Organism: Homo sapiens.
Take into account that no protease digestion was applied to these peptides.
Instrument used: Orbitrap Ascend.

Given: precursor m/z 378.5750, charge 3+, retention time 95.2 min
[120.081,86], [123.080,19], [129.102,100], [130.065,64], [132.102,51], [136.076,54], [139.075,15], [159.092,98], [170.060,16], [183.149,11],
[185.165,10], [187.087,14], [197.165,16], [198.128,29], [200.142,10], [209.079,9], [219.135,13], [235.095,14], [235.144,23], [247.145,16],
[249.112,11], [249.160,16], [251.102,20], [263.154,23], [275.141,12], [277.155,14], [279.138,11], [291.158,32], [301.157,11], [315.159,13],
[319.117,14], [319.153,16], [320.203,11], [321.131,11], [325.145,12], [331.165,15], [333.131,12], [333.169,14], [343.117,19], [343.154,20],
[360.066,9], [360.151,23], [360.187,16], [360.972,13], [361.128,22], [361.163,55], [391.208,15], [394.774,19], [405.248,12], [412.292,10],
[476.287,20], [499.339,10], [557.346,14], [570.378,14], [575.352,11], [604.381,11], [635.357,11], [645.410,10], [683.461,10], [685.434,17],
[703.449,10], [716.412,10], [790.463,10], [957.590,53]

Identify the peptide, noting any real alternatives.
{"KYLAKVLWL": "confident"}

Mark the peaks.
159.092: immonium W
136.076: immonium Y
132.102: y1
476.287: b4
685.434: b6-H2O
275.141: b2-NH3
405.248: b3
604.381: b5
703.449: b6
412.292: int LAKV

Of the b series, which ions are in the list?
b3, b4, b5 and b6.

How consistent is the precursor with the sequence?
The error is +2.0 ppm, given a calculated m/z of 378.5742.

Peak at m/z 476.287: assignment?
m/z: 476.287 | Ion: b4 | Description: the first 4 residues (KYLA), charge 1+

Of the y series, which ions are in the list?
y1.